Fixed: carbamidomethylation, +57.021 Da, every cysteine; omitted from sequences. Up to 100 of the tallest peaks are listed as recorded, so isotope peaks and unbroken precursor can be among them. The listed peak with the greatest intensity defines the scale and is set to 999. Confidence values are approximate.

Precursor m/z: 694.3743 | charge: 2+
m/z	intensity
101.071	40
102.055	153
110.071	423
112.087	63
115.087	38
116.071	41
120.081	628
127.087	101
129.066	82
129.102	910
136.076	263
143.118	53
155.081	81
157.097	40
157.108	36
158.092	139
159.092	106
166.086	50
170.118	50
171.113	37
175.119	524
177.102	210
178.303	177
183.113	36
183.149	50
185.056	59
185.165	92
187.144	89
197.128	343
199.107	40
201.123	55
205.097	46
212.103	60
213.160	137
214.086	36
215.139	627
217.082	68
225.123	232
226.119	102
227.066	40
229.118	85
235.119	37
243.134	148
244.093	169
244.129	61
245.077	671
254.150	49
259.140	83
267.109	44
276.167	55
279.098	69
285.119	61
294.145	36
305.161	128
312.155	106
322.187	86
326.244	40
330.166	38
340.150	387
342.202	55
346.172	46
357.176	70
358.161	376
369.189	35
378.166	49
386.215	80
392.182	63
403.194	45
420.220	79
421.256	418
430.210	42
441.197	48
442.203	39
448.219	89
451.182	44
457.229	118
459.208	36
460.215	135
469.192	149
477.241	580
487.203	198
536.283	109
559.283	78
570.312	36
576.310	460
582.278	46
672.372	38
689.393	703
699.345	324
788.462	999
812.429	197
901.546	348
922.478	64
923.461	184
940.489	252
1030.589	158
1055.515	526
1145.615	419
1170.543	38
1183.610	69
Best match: EIDEIVLVGGSTR
Confidence in the match: very high
Calculated monoisotopic mass: 1386.7355 Da | Precursor mass error: -1.0 ppm | Explained intensity: 59% | Bond coverage: 10 of 12 | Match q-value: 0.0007 | Protein's organism: Scylla paramamosain | Measured neutral mass: 1386.734 Da | Residues whose order the peaks leave open: E1-I2, G10-S11
Labelled peaks: y1 +R (175.12), y2 +T (276.17), y4 +GS (420.22), y5 +G (477.24), y6 +V (576.31), y7 +L (689.39), y8 +V (788.46), y9 +I (901.55), y10 +E (1030.59), y11 +D (1145.62), b2 +EI (243.13), b3 +D (358.16), b4 +E (487.20), y1-H2O (157.11), y1-NH3 (158.09), y2-NH3 (259.14), y3-NH3 (346.17), y4-NH3 (403.19), y5-NH3 (460.22), y6-NH3 (559.28), y7-NH3 (672.37), b2-H2O (225.12), b3-H2O (340.15), b4-H2O (469.19), b5-H2O (582.28), a1 (102.06), a2 (215.14), a3 (330.17), a4 (459.21), int. VG-CO (129.10), int. VG (157.10), int. IV-CO (185.17), int. ID-CO (201.12), int. IV (213.16), int. DE-CO (217.08), int. DE-H2O (227.07), int. ID (229.12), int. DE (245.08), int. IVL (326.24), int. EIV (342.20), int. DEIV (457.23), imm R-NH3 (112.09)
Probably mixed in: GFKDQIYDVFR (2+, m/z 694.35): b2 (205.10), y2 (322.19), y3 (421.26), b4 (448.22), y4 (536.28), y5 (699.35), y6 (812.43), y7 (940.49), y8 (1055.52), y9 (1183.61)

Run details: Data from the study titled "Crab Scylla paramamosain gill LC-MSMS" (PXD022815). Source organism: Scylla paramamosain. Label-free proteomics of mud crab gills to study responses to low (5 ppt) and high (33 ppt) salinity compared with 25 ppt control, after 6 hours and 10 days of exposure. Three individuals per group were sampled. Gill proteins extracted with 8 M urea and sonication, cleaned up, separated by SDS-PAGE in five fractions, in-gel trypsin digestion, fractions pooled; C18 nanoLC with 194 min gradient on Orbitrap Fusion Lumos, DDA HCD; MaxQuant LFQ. The protein sample was treated with trypsin for digestion. Fragmentation by HCD; spectra measured on Orbitrap Fusion Lumos.